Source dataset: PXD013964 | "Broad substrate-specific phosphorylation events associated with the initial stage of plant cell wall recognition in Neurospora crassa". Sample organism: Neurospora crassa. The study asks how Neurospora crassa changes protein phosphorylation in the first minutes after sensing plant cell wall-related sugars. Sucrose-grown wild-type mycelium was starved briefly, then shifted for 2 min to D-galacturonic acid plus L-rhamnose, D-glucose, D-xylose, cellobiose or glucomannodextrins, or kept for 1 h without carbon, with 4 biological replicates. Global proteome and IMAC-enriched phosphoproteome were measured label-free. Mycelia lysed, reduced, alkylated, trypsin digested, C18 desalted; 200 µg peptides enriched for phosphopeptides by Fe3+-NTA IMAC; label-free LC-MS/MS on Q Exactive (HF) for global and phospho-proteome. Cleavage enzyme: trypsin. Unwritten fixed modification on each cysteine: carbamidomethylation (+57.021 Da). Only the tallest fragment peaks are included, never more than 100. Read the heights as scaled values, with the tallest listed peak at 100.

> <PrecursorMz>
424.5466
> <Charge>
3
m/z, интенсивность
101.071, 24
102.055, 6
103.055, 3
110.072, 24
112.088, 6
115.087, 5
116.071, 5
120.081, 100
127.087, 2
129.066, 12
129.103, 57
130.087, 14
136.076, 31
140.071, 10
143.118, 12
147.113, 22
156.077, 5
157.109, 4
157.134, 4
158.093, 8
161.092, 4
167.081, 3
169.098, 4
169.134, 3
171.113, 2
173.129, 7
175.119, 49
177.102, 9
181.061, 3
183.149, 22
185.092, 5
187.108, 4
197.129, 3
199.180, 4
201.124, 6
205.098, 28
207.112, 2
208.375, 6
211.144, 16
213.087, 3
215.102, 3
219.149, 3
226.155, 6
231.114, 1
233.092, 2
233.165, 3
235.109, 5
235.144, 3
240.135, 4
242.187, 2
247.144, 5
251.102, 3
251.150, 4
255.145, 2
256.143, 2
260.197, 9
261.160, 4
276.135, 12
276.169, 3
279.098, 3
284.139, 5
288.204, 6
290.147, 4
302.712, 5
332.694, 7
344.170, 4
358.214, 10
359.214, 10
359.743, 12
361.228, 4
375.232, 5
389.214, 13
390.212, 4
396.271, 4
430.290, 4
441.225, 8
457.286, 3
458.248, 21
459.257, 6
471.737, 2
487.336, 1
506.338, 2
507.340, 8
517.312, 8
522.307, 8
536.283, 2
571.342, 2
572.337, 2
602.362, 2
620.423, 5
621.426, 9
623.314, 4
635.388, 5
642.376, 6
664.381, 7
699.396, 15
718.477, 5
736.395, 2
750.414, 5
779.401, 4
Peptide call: ETVYDFKVDR
How sure: 99%
Modified residues: none
Molecular formula: C57H86N14O19
Intensity explained: 30%
Bond coverage: 7 of 9
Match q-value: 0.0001
Protein: inositol-3-phosphate synthase (inl, Q1K6Y9)
Order not shown by the fragments: E1-V3
What each peak is: 120.081 -> Imm-F | 175.119 -> y1 | 136.076 -> Imm-Y | 389.214 -> y3 | 158.093 -> y1-NH3 | 517.312 -> y4 | 332.694 -> y5^2 | 664.381 -> y5 | 112.088 -> Imm-R-NH3 | 102.055 -> a1 | 779.401 -> y6 | 390.212 -> y6^2 | 290.147 -> y2 | 157.109 -> y1-H2O | 213.087 -> b2-H2O | 471.737 -> y7^2